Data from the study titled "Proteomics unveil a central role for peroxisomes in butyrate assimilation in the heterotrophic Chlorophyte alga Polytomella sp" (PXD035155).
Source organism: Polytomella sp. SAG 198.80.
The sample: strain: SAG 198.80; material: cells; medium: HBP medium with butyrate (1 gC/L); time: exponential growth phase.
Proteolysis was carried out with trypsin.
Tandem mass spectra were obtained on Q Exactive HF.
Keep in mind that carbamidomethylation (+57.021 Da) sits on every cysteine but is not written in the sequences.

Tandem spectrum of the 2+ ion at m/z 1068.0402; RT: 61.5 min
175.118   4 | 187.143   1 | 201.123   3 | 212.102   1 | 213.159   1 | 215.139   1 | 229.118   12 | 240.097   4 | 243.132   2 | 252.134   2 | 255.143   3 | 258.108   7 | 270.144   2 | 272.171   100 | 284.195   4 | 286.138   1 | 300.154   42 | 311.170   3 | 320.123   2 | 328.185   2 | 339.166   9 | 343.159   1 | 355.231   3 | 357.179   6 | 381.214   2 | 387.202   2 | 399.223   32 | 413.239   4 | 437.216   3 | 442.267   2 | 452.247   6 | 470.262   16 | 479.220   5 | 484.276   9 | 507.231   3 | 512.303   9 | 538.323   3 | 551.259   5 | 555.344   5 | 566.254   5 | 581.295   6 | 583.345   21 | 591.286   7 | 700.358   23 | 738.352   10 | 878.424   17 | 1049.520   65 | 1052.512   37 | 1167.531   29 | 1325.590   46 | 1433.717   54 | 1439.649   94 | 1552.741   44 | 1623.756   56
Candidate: DLAVIAINSADTAAAFGFDPR
Assignment confidence: almost certain
Modified residues: none
Formula: C95H147N25O31
Error: -1.7 ppm
Intensity explained: 62%
Bond coverage: 13 of 20
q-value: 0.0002
Protein: Phosphate acetyltransferase (PPAR00522_LOCUS16379, A0A7S0VCB8)
Protein positions: 429-449
Observed mass: 2134.066 Da
What each peak is:
y1: 175.118
a2: 201.123
VI internal: 213.159
b2: 229.118
y2-NH3: 255.143
y2: 272.171
LAV internal: 284.195
b3: 300.154
GFD internal: 320.123
AVIA internal: 355.231
b4-H2O: 381.214
y3: 387.202
b4: 399.223
b5: 512.303
a6: 555.344
b6: 583.345
y5: 591.286
y6: 738.352
y10: 1052.512
y11: 1167.531
y14: 1439.649
y15: 1552.741
y16: 1623.756